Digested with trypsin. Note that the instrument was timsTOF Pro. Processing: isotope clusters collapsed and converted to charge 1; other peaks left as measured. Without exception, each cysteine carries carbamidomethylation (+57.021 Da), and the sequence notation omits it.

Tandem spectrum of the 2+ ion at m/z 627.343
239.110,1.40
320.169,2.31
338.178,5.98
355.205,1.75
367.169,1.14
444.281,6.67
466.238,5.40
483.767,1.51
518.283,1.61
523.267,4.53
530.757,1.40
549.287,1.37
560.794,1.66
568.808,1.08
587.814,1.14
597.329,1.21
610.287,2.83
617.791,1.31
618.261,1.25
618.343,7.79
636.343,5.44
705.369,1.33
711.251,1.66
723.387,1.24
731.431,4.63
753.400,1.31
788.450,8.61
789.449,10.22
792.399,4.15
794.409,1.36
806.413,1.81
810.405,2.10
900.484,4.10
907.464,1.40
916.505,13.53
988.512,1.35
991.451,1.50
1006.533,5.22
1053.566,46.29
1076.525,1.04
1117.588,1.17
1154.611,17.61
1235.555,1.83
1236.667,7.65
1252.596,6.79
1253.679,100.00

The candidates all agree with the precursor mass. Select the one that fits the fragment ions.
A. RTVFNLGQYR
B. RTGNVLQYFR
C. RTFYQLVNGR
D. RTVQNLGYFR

Answer A: RTVFNLGQYR. Count of matched b and y ions: 9 for A, 1 for B, 1 for C and 1 for D.

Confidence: probable, 90%
Annotated peaks:
| m/z | ion |
|---|---|
| 338.178 | y2 |
| 466.238 | y3 |
| 523.267 | y4 |
| 549.287 | y9²⁺ |
| 618.343 | b5 |
| 636.343 | y5 |
| 731.431 | b6 |
| 788.450 | b7 |
| 916.505 | b8 |
| 1253.679 | precursor |